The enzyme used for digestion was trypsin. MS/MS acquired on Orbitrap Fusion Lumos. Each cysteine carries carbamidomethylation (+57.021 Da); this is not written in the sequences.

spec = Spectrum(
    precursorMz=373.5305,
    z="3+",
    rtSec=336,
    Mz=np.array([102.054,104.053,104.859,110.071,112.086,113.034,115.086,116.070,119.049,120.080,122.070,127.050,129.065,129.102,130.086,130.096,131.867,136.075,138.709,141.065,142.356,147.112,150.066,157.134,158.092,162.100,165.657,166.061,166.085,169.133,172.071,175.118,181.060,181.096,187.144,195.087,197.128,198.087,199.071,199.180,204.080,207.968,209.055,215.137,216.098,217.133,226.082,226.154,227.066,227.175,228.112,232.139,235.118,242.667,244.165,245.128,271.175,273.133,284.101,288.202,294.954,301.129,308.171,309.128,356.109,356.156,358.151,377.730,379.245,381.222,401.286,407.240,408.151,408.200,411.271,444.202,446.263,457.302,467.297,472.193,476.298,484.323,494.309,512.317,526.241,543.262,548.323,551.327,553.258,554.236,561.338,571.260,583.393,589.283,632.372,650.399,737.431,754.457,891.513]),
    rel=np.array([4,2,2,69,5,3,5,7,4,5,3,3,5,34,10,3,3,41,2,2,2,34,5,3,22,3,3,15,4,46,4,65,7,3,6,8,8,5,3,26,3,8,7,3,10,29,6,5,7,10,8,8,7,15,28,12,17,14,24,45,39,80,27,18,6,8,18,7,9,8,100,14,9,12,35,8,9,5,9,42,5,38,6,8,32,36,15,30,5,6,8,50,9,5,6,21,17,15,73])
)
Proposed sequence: YHGNVM[Oxidation]LLR (0.99)
Modified residues: oxidation on M6 | Molecular formula: C49H79N15O13S | Calculated monoisotopic mass: 1117.5702 Da | Mass error: -0.5 ppm | Matched intensity: 48% | Bond coverage: 7 of 8 | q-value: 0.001 | Precursor neutral mass: 1117.570 Da | Order not fixed by the main ion series: Y1-H2
Peaks accounted for:
175.118	y1
288.202	y2
401.286	y3
548.323	y4
381.222	y6^2
301.129	b2
358.151	b3
472.193	b4
571.260	b5
158.092	y1-17
271.175	y2-17
484.323	y4-64
583.393	y5-64
754.457	y7-64
891.513	y8-64
554.236	b5-17
273.133	a2
309.128	int. HGN
408.200	int. HGNV
104.053	immonium M
110.071	immonium H
112.086	immonium R-17
136.075	immonium Y